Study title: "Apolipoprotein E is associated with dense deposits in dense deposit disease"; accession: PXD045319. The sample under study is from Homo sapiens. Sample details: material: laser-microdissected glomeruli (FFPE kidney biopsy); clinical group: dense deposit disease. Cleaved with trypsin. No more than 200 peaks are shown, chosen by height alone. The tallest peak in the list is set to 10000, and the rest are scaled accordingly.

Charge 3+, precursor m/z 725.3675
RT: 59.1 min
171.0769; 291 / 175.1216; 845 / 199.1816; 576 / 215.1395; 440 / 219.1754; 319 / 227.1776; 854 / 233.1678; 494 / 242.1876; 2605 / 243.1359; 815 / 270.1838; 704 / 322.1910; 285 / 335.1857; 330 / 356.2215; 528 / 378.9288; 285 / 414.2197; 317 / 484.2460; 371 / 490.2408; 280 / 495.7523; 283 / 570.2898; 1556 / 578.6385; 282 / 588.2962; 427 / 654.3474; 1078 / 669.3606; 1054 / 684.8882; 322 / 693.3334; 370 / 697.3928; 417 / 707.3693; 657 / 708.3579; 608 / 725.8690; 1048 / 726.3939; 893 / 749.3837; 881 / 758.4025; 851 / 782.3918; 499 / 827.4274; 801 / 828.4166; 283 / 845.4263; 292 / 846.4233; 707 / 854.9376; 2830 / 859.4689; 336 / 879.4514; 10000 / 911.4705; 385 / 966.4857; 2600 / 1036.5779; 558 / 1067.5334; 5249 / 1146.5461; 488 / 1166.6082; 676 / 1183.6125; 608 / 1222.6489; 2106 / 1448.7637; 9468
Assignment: [Carbamidomethyl]-VISSGSVASYVTSPQGFQFR
Match confidence: moderate, 70%
Peaks accounted for:
ion	m/z
y1	175.12
a2	242.19
b2	270.18
y2	322.19
b6-H2O	570.29
b6	588.30
y5	654.35
b7-H2O	669.36
b8	758.40
y6	782.39
b9-H2O	827.43
y15-H2O²⁺	828.42
b9	845.43
y7	879.45
y8	966.49
y9	1067.53
y10	1166.61